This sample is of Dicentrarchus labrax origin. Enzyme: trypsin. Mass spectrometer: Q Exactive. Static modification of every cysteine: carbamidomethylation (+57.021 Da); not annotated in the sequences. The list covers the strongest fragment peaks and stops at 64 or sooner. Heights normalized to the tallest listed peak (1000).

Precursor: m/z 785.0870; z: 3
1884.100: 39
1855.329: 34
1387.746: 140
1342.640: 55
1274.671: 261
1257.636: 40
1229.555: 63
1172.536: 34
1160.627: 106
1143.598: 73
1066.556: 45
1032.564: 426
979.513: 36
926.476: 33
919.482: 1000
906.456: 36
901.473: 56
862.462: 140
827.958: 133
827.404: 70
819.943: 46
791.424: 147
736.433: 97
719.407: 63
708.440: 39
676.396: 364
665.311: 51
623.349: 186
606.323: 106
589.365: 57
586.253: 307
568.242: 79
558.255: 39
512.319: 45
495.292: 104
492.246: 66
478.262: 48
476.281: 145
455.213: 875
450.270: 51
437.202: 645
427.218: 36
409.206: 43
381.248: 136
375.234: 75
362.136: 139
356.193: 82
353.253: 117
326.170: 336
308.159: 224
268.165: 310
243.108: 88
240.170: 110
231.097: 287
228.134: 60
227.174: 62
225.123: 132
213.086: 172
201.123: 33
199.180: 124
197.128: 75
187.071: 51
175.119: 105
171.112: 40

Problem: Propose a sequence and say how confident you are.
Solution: [Gln->pyro-Glu]-QLTEMLPGILNQLGADSLTSLR (prob. 99%)

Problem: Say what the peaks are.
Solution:
171.112 → int(GI)
175.119 → y1
187.071 → int(AD)
197.128 → a2
201.123 → int(SL)
213.086 → int(TE-18)
225.123 → b2
228.134 → int(LN)
231.097 → int(TE)
243.108 → int(NQ)
268.165 → int(LPG)
308.159 → b3-18
326.170 → b3
356.193 → int(LNQ)
362.136 → int(TEM)
375.234 → y3
381.248 → int(LPGI)
427.218 → a4
437.202 → b4-18
455.213 → b4
476.281 → y4
495.292 → int(PGILN)
558.255 → a5
568.242 → b5-18
586.253 → b5
589.365 → y5
623.349 → int(PGILNQ)
676.396 → y6
791.424 → y7
827.958 → y16^2
862.462 → y8
901.473 → y9-18
919.482 → y9
1032.564 → y10
1143.598 → y11-17
1160.627 → y11
1257.636 → y12-17
1274.671 → y12
1387.746 → y13
Likely also present: IIIGMDVAASEFFR [z=2] - b2 227.174, y7 827.404, y8 926.476, y10 1172.536, y11 1229.555, y12 1342.640